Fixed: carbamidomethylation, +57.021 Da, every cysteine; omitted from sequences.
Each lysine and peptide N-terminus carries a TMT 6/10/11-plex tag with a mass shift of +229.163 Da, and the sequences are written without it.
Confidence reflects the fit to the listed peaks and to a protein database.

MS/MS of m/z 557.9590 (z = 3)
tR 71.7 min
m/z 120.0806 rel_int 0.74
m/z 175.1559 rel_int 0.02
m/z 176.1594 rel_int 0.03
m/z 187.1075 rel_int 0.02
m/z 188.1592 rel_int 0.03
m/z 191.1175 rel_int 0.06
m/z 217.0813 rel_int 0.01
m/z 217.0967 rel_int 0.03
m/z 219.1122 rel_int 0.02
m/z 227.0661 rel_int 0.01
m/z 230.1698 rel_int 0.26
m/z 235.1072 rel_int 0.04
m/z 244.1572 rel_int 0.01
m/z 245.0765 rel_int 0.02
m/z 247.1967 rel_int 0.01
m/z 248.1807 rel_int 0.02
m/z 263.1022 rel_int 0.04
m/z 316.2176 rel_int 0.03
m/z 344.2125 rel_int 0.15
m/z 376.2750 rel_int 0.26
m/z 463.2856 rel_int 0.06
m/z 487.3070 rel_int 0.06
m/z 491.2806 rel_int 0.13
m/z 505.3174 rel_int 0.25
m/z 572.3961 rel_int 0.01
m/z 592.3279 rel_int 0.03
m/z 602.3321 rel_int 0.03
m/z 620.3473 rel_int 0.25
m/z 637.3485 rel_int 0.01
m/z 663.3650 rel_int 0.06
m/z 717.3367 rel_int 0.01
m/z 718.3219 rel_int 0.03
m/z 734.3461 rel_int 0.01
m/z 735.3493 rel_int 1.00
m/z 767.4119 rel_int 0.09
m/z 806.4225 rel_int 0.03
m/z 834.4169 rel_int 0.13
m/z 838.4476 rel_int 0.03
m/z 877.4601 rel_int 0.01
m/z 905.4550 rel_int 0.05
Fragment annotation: 376.2750 = y(1) +K, 505.3174 = y(2) +E, 620.3473 = y(3) +D, 767.4119 = y(4) +F, 838.4476 = y(5) +A, 344.2125 = b(1) +N, 491.2806 = b(2) +F, 735.3493 = b(4) +ED, 834.4169 = b(5) +V, 905.4550 = b(6) +A, 487.3070 = y(2)-H2O, 244.1572 = y(2)-H2O++, 602.3321 = y(3)-H2O, 717.3367 = b(4)-H2O, 718.3219 = b(4)-NH3, 316.2176 = a(1), 463.2856 = a(2), 592.3279 = a(3), 806.4225 = a(5), 877.4601 = a(6), 191.1175 = internal-AF-CO, 217.0813 = internal-ED-CO, 219.1122 = internal-AF, 227.0661 = internal-ED-H2O, 235.1072 = internal-FD-CO, 245.0765 = internal-ED, 263.1022 = internal-FD, 120.0806 = imm F, 230.1698 = whole tag
Rank 1: NFEDVAFDEK (confidence 99%)
Mods: only the fixed ones | Molecular formula: C70[13C]8H116N14[15N]2O24 | Calculated mass: 1670.8557 Da | Error: -0.3 ppm | Explained intensity: 94% | Backbone bonds with an ion: 8 of 9 | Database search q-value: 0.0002 | Precursor neutral mass: 1670.855 Da | Residues whose order the peaks leave open: E3-D4

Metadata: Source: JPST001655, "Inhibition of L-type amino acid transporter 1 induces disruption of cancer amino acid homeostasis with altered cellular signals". Species of origin: Homo sapiens. Sample details: material: biliary tract cancer cells; strain: KKU-100; time: 30 min; extract: Fe(III)-IMAC phosphopeptide enrichment. Cleaved with trypsin. For these measurements the instrument was Q Exactive.